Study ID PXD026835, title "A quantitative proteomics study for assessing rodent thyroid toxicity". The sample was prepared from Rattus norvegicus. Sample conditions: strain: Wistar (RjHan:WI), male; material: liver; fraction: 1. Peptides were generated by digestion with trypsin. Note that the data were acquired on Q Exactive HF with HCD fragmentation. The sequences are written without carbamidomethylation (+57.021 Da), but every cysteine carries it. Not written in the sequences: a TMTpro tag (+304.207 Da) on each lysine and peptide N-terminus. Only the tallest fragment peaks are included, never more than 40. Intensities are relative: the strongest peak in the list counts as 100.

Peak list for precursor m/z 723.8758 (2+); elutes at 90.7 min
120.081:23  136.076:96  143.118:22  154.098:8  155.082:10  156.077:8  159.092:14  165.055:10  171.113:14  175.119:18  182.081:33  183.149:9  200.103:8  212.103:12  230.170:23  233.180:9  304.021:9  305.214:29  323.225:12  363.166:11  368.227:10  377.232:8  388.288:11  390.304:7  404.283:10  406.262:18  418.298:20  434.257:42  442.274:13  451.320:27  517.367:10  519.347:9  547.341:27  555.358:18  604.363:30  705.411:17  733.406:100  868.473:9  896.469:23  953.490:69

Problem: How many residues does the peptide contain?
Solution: Peptide length = 10 residues.

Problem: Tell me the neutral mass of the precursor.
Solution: 1445.737 Da, the result of (m/z minus 1.00728) times 2.

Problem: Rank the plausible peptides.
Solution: ELGEYGLQAY [0.99]

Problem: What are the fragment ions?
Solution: 136.076 immonium Y, 143.118 int. LG-CO, 171.113 int. LG, 182.081 y1, 200.103 int. QA, 305.214 intact tag, 363.166 y3-H2O, 406.262 a1, 434.257 b1, 519.347 a2, 547.341 b2, 604.363 b3, 705.411 a4, 733.406 b4, 868.473 a5, 896.469 b5, 953.490 b6